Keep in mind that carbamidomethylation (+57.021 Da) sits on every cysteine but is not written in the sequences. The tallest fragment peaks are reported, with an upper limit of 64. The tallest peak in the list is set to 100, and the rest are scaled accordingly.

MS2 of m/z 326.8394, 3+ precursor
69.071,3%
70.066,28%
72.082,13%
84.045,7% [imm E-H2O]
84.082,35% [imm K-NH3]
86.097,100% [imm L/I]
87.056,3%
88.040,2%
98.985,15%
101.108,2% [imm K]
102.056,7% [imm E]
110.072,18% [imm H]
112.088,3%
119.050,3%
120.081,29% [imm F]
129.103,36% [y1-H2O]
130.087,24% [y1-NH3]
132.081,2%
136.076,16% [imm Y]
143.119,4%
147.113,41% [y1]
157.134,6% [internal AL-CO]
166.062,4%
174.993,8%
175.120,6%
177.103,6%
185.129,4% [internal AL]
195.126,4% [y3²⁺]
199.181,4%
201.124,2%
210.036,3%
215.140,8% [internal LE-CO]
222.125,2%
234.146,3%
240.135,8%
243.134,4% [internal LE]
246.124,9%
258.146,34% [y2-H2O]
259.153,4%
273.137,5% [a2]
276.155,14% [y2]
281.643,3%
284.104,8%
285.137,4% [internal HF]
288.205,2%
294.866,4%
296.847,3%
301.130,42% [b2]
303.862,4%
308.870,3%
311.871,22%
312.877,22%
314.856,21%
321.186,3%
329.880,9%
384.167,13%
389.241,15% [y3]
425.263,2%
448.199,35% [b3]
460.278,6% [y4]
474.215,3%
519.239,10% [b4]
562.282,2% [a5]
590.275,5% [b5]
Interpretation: YHFAALEK
ID confidence: firm
Error: -0.7 ppm
Backbone bonds with an ion: 6 of 7
Organism: Homo sapiens
Observed mass: 977.496 Da
Residues the ladder does not order: Y1-H2

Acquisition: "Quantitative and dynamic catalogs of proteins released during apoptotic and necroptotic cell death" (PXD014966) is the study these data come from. Origin (species): Homo sapiens. The sample: time: 7 h; method: label-free. Proteolysis: trypsin. MS/MS fragmentation: HCD.